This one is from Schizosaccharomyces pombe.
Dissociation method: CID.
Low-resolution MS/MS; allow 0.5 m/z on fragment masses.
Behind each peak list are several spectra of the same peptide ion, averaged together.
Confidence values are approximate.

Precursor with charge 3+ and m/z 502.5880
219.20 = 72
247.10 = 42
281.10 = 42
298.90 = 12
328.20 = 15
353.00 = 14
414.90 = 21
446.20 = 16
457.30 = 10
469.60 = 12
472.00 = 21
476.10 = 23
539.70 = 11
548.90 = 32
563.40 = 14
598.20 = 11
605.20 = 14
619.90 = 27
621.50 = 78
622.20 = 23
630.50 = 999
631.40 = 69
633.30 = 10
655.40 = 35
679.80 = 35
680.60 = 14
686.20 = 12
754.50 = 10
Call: FVYNDLVGTGQHR [99%]
Modified residues: none
Molecular formula: C67H100N20O20
Calculated monoisotopic mass: 1504.7423 Da
Share of listed intensity explained: 69%
Cleavages seen: 4 of 12
Order taken from the database: N4-V7, G8-R13
Assignments:
| m/z | ion |
|---|---|
| 247.10 | b_2 |
| 548.90 | y_10(2+) |
| 622.20 | b_5-17 |
| 630.50 | y_11(2+) |
| 655.40 | y_6 |
| 679.80 | y_12(2+) |